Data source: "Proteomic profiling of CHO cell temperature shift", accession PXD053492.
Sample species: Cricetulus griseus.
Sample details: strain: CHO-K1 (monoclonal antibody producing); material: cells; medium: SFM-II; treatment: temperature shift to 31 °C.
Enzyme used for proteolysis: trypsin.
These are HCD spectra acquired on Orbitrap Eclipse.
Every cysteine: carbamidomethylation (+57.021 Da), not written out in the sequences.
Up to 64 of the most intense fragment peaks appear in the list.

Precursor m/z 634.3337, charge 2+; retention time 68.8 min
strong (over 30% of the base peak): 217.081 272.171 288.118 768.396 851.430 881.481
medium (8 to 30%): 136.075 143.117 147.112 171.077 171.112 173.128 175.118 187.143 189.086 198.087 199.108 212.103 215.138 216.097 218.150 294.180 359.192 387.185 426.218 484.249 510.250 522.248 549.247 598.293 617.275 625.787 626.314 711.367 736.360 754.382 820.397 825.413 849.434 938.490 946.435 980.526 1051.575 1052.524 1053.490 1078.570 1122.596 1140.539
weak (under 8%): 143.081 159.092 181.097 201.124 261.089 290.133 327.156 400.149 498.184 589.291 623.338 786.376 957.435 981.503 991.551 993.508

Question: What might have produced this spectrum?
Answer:
1) SEAVLGLNPDPR	almost certain

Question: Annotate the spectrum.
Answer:
| m/z | ion |
|---|---|
| 143.12 | internal AV-CO |
| 171.11 | internal AV |
| 175.12 | y1 |
| 189.09 | a2 |
| 212.10 | internal NP |
| 217.08 | b2 |
| 272.17 | y2 |
| 288.12 | b3 |
| 359.19 | a4 |
| 387.19 | b4 |
| 484.25 | y4 |
| 598.29 | y5 |
| 768.40 | y7 |

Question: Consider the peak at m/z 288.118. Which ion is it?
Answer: At m/z 288.118: b3, corresponding to the first 3 residues (SEA), charge 1+.